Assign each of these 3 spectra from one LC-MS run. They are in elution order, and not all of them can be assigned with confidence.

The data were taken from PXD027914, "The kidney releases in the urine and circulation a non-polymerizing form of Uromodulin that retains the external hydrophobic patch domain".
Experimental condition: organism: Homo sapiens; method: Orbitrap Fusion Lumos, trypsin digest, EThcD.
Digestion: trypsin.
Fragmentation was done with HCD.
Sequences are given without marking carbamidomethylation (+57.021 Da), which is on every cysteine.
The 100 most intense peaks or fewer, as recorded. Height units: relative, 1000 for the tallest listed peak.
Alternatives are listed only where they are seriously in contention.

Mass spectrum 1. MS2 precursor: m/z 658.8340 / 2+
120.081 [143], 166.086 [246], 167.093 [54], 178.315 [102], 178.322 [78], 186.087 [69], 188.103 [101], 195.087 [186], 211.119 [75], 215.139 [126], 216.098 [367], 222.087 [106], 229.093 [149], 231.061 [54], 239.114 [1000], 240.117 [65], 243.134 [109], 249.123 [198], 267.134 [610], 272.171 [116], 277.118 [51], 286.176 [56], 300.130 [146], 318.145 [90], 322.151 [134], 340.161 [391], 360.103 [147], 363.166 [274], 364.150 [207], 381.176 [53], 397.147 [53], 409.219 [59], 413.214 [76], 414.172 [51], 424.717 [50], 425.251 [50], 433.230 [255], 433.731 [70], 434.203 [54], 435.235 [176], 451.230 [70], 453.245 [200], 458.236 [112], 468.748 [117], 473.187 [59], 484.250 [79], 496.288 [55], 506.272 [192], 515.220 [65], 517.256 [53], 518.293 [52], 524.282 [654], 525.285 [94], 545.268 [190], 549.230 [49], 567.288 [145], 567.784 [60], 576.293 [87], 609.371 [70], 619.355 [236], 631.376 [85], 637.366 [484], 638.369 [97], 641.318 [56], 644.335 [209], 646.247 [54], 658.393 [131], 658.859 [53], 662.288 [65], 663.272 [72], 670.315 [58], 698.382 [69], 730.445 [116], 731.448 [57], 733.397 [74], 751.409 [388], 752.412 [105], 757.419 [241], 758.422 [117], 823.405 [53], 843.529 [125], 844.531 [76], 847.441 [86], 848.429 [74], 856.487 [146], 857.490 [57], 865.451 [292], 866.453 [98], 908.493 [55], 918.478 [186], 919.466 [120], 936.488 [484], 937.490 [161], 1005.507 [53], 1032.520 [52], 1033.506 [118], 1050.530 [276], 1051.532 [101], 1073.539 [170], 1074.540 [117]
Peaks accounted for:
215.139	a2
243.134	b2
272.171	y2
458.236	y4
545.268	y5
644.335	y6
757.419	y7
758.422	y7+i
856.487	y8
857.490	y8+i
1073.539	y10
1074.540	y10+i
Best candidate: LEGCVLVSGEPR isolated at M+1
Confidence: 85%
Backbone bonds with an ion: 7 of 11 | Order not shown by the fragments: L1-E2, G3-C4, G9-E10, P11-R12

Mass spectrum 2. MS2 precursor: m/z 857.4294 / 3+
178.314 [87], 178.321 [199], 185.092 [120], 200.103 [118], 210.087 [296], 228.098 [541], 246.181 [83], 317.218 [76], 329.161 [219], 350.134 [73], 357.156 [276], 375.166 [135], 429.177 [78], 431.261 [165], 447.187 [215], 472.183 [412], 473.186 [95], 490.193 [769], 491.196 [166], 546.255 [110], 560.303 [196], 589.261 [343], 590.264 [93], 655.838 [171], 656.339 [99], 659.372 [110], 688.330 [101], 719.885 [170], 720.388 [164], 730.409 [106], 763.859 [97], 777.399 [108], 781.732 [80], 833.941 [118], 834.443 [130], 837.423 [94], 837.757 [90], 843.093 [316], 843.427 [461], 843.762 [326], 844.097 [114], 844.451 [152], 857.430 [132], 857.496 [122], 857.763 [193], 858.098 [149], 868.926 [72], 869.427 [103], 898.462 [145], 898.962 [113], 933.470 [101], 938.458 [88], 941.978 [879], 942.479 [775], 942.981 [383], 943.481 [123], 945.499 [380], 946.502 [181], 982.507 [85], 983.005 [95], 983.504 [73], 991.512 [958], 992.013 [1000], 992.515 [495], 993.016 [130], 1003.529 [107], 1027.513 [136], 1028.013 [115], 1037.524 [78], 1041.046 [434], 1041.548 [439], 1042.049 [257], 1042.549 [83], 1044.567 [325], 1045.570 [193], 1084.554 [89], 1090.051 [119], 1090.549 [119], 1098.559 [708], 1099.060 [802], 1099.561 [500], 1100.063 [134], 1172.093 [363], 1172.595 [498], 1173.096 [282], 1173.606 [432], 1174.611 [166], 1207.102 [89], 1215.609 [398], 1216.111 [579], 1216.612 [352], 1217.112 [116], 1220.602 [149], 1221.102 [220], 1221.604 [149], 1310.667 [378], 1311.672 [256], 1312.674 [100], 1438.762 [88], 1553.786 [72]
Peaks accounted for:
200.103	a2
210.087	b2-H2O
228.098	b2
246.181	y2
317.218	y3
350.134	int SFD
357.156	b3-H2O
375.166	b3
431.261	y4
472.183	b4-H2O
473.186	b4-H2O+i
490.193	b4
491.196	b4+i
560.303	y5
589.261	b5
590.264	b5+i
655.838	y12^2
656.339	y12^2+i
659.372	y6
688.330	b6
719.885	y13^2
720.388	y13^2+i
730.409	y7
763.859	b13^2
777.399	y14^2
781.732	y21^3
833.941	y15^2
834.443	y15^2+i
844.451	y8
857.430	p^3
857.763	p^3+i
858.098	p^3+2i
898.462	y16^2
898.962	y16^2+i
933.470	y17-NH3^2
941.978	y17^2
942.479	y17^2+i
942.981	y17^2+2i
943.481	y17^2+3i
945.499	y9
946.502	y9+i
982.507	y18-H2O^2
983.005	y18-H2O^2+i
983.504	y18-H2O^2+2i
991.512	y18^2
992.013	y18^2+i
992.515	y18^2+2i
993.016	y18^2+3i
1041.046	y19^2
1041.548	y19^2+i
1042.049	y19^2+2i
1042.549	y19^2+3i
1044.567	y10
1045.570	y10+i
1090.051	y20-NH3^2
1090.549	y20-NH3^2+i
1098.559	y20^2
1099.060	y20^2+i
1099.561	y20^2+2i
1100.063	y20^2+3i
1172.093	y21^2
1172.595	y21^2+i
1173.096	y21^2+2i
1173.606	y21^2+3i
1215.609	y22^2
1216.111	y22^2+i
1216.612	y22^2+2i
1217.112	y22^2+3i
1310.667	y12
1311.672	y12+i
1312.674	y12+2i
1438.762	y13
1553.786	y14
Best candidate: (+43.01)-PSFDVVSELDKHEVTNAVENAVK
Confidence: 80%

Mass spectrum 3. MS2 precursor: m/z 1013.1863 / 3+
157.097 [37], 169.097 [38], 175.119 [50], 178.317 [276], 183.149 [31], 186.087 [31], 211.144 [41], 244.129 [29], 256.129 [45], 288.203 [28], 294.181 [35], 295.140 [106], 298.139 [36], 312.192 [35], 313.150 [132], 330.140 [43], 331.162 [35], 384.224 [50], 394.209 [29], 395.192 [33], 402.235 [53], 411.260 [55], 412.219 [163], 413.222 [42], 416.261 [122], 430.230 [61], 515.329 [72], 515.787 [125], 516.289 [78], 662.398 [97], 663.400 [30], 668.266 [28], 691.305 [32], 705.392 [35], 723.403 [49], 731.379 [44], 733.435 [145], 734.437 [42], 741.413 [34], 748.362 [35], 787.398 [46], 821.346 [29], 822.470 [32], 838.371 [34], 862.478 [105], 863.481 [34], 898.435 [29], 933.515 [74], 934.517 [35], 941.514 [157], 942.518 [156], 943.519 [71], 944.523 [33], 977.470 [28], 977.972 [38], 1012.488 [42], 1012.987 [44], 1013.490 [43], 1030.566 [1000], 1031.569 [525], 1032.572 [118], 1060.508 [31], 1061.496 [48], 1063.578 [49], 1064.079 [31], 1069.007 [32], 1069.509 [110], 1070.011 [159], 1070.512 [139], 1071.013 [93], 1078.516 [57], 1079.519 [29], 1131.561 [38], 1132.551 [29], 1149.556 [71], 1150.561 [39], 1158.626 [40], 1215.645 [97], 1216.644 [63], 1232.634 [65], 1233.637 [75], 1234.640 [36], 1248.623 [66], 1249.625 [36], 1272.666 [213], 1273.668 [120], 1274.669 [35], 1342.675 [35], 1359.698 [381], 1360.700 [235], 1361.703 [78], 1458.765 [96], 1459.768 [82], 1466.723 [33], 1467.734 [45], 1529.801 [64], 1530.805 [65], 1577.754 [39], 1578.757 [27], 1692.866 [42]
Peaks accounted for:
157.097	b2
169.097	int PA
175.119	y1
186.087	int GQ
244.129	b3
288.203	y2
294.181	int PTI-H2O
298.139	int PAE
312.192	int PTI
313.150	b4-H2O
330.140	int SGGQ
331.162	b4
402.235	a5
411.260	int VPTI
412.219	b5-H2O
413.222	b5-H2O+i
416.261	y4
430.230	b5
515.329	y5
515.787	y10^2
516.289	y10^2+i
662.398	y6
663.400	y6+i
723.403	b8-H2O
733.435	y7
734.437	y7+i
741.413	b8
822.470	b9-H2O
862.478	y8
863.481	y8+i
933.515	y9
934.517	y9+i
1030.566	y10
1031.569	y10+i
1032.572	y10+2i
1158.626	y11
1215.645	y12
1216.644	y12+i
1272.666	y13
1273.668	y13+i
1274.669	y13+2i
1342.675	y14-NH3
1359.698	y14
1360.700	y14+i
1361.703	y14+2i
1458.765	y15
1459.768	y15+i
1529.801	y16
1530.805	y16+i
1692.866	y17
Best candidate: GVSSVPTIVFNDQYAVSGGQPAEAFVGAIR isolated at M+1
Confidence: 99%
Backbone bonds with an ion: 21 of 29 | Order not shown by the fragments: G1-V2, P6-I8, V9-Q13, G27-A28